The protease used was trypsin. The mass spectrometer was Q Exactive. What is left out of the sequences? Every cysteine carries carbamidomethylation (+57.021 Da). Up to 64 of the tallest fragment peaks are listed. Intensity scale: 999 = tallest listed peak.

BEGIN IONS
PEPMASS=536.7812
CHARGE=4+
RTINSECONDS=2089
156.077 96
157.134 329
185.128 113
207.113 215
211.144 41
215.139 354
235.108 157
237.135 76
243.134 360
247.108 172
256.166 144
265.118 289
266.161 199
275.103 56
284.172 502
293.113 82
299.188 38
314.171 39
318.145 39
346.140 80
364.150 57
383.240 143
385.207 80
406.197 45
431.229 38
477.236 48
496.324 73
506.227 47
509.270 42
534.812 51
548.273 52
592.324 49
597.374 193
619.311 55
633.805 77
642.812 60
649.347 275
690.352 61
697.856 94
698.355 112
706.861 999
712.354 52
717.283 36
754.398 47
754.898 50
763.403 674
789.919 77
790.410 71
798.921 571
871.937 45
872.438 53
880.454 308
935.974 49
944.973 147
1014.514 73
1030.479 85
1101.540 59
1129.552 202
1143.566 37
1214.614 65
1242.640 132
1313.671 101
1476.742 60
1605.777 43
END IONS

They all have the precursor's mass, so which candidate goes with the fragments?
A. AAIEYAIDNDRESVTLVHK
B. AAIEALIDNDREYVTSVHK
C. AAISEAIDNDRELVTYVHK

A, AAIEYAIDNDRESVTLVHK. The matched b and y ions number 18 for A, 6 for B and 4 for C.

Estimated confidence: confident
Fragment annotation:
* 157.134 = internal AI-CO
* 185.128 = internal AI
* 207.113 = internal YA-CO
* 215.139 = internal TL
* 235.108 = internal YA
* 237.135 = internal VH
* 243.134 = internal IE
* 256.166 = b3
* 265.118 = internal EY-CO
* 266.161 = y2-H2O
* 275.103 = internal EY-H2O
* 284.172 = y2
* 293.113 = internal EY
* 299.188 = y5++
* 314.171 = internal AIE
* 346.140 = internal EYA-H2O
* 364.150 = internal EYA
* 383.240 = y3
* 385.207 = b4
* 406.197 = internal IEY
* 477.236 = internal AIEY
* 496.324 = y4
* 509.270 = y13+++
* 534.812 = y9++
* 548.273 = b5
* 592.324 = y10++
* 597.374 = y5
* 619.311 = b6
* 649.347 = y11++
* 697.856 = y12-H2O++
* 698.355 = y12-H2O++ isotope
* 706.861 = y12++
* 754.398 = y13-H2O++
* 754.898 = y13-H2O++ isotope
* 763.403 = y13++
* 789.919 = y14-H2O++
* 790.410 = y14-NH3++
* 798.921 = y14++
* 871.937 = y15-NH3++
* 872.438 = b16-H2O++
* 880.454 = y15++
* 935.974 = y16-H2O++
* 944.973 = y16++